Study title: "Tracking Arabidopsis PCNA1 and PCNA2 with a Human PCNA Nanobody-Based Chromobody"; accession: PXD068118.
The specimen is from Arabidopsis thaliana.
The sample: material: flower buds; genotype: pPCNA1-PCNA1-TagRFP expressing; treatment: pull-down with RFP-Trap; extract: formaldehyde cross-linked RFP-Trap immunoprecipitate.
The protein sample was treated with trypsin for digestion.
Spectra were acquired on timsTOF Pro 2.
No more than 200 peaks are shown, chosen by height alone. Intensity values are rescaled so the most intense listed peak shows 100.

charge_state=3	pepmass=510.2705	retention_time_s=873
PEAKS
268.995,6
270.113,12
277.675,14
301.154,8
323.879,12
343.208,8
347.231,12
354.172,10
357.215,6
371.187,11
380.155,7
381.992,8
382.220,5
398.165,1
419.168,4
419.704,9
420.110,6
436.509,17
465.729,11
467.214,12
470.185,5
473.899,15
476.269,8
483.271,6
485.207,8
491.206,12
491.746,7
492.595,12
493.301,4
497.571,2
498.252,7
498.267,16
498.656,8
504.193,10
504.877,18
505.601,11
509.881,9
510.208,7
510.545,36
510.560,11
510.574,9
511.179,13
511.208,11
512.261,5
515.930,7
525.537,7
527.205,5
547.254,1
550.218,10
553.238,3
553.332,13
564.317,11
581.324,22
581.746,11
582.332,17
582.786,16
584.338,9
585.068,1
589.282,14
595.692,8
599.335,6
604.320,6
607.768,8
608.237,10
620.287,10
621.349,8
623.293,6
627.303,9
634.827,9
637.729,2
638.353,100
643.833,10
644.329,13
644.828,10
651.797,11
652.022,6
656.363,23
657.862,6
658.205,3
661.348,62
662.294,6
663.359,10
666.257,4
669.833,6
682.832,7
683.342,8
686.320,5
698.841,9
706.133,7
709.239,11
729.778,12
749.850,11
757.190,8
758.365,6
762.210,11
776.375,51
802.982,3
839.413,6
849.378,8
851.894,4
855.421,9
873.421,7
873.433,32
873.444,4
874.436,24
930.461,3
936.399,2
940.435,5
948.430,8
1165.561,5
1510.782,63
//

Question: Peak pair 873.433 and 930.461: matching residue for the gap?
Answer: A gap of 57.028 fits glycine (G), residue mass 57.021.

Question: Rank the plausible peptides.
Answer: EIKEVGPDGQEVTK
Match confidence: firm, 99%

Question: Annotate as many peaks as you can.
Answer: 347.23 y3 | 357.22 int. KEV | 398.17 int. PDGQ | 465.73 y9(2+) | 476.27 y4 | 527.21 int. PDGQE | 581.32 b5-H2O | 582.33 b5-H2O isotope | 582.79 b11-H2O(2+) | 599.34 b5 | 604.32 y5 | 634.83 y12-H2O(2+) | 638.35 b6-H2O | 643.83 y12(2+) | 644.33 y6-NH3 | 656.36 b6 | 661.35 y6 | 682.83 b13-H2O(2+) | 683.34 b13-NH3(2+) | 758.37 y7-H2O | 776.38 y7 | 855.42 y8-H2O | 873.43 y8 | 874.44 y8 isotope | 930.46 y9

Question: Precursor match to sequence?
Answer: With a calculated m/z of 510.2666, the error comes to +7.6 ppm.

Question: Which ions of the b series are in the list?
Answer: b5 and b6.

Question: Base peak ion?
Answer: The ion at m/z 638.353 is b6-H2O, corresponding to the first 6 residues (EIKEVG), charge 1+ after loss of water.